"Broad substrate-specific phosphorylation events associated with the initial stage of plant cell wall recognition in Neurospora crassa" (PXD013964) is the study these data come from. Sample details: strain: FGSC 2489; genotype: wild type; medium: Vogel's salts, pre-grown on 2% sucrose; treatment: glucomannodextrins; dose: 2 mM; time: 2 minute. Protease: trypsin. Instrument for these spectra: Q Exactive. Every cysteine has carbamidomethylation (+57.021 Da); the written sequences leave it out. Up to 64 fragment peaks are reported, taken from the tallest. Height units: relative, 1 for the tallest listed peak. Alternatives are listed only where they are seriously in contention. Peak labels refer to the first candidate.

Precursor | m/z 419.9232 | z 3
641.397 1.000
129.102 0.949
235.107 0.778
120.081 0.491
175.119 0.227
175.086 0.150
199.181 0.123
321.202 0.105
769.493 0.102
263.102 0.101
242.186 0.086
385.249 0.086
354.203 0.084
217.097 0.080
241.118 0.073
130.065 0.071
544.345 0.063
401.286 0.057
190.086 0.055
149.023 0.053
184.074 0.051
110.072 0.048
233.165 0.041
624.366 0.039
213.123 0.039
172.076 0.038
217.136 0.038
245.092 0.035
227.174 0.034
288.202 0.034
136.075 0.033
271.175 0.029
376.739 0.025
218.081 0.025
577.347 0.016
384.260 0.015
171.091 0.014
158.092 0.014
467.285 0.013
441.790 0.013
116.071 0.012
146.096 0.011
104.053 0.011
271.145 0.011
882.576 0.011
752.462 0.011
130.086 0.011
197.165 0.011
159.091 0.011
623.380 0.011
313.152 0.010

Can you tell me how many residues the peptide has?
Number of residues: 10.

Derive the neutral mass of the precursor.
1256.748 Da = 3 × (m/z − 1.00728).

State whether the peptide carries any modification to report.
Yes. To be listed: methylation on E7.

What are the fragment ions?
120.08 → immonium F
158.09 → y1-NH3
175.12 → y1
199.18 → LL-CO internal
213.12 → PE[+14.0157]-CO internal
227.17 → LL internal
235.11 → a2
241.12 → PE[+14.0157] internal
242.19 → LK internal
245.09 → b2-H2O
263.10 → b2
271.18 → y2-NH3
288.20 → y2
321.20 → y5^2
354.20 → PE[+14.0157]L internal
376.74 → y6-NH3^2
384.26 → y3-NH3
385.25 → y6^2
401.29 → y3
441.79 → y7^2
467.29 → PE[+14.0157]LL internal
544.35 → y4
623.38 → y5-H2O
624.37 → y5-NH3
641.40 → y5
752.46 → y6-NH3
769.49 → y6
882.58 → y7

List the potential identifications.
#1 DFLLKPE[+14.0157]LLR (90%)